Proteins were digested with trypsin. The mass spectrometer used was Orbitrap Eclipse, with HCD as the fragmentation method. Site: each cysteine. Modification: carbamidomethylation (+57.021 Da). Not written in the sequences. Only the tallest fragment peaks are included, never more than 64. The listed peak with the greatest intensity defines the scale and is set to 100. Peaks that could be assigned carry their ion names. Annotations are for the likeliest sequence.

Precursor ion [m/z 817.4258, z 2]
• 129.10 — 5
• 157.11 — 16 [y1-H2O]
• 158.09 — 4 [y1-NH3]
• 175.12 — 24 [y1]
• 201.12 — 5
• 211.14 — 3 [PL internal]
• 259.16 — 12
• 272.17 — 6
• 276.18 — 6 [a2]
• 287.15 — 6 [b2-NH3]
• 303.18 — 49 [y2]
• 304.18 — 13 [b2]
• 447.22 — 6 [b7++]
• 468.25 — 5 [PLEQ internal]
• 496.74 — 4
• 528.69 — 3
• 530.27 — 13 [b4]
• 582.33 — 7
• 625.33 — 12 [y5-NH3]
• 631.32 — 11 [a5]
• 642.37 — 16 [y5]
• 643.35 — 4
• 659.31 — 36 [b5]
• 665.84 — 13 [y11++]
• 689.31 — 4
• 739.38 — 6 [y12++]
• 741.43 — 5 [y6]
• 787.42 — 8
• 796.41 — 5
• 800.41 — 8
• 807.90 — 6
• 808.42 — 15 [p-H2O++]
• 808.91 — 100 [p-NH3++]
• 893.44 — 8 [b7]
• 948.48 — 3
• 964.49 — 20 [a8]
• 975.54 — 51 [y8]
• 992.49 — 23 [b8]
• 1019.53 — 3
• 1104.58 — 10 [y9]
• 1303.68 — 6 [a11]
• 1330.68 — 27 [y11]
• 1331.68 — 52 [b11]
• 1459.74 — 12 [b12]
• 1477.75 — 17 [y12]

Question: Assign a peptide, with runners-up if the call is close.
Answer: RFPEEPHVPLEQR 99%

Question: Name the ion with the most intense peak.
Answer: m/z 808.91 corresponds to p-NH3++, i.e. the whole peptide after loss of ammonia.

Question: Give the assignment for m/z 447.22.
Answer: The signal at m/z 447.22 is annotated b7++: the first 7 residues (RFPEEPH), charge 2+.